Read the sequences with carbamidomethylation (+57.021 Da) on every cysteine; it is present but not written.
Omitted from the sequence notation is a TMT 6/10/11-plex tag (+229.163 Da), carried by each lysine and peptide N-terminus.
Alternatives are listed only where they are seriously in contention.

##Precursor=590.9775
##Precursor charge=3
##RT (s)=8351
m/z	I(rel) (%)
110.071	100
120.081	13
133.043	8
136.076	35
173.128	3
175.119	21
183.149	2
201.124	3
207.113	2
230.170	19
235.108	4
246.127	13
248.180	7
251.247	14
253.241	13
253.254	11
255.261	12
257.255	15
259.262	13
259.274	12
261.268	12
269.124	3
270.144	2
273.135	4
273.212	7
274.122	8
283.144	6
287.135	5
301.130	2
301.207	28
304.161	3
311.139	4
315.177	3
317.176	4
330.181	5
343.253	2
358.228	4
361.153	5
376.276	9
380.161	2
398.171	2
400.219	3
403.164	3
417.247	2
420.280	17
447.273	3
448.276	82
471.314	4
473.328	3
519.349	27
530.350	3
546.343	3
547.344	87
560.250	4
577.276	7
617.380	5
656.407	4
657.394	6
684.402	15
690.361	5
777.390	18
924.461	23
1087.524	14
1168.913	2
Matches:
#1 AFVHYFSLCLER (99%)
Formula: C80[13C]4H124N19[15N]O20S
Mass error: -1.1 ppm
Share of listed intensity explained: 78%
Stretches of unproven order: none
Marked peaks:
  110.071 imm(H)
  547.344 b3
  448.276 b2
  136.076 imm(Y)
  301.207 b1
  519.349 a3
  924.461 y7
  175.119 y1
  230.170 tag ion
  777.390 y6
  420.280 a2
  684.402 b4
  1087.524 y8
  120.081 imm(F)
  246.127 internal-LC-CO
  133.043 imm(C(cam))
  274.122 internal-LC
  577.276 y4
  273.212 a1
  283.144 internal-YF-CO
  690.361 y5
  361.153 internal-SLC
  287.135 y2-NH3
  560.250 y4-NH3
  273.135 internal-HY-CO
  311.139 internal-YF
  235.108 internal-FS
  656.407 a4
  173.128 internal-SL-CO
  400.219 y3-NH3
  201.124 internal-SL
  403.164 internal-CLE
  304.161 y2
  398.171 internal-YFS
  380.161 internal-YFS-H2O
  417.247 y3
  301.130 internal-HY
  207.113 internal-FS-CO

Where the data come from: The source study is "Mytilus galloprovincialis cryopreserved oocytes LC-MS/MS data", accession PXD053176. Sample: Mytilus galloprovincialis. Experimental condition: material: oocytes; multiplexed conditions: seawater control, DMSO 1.5 M, ethylene glycol 1.5 M, each cryoprotectant with flash freezing or monitored slow freezing; fraction: 8. Proteolytic enzyme: trypsin. The spectra were recorded on LTQ Orbitrap Elite.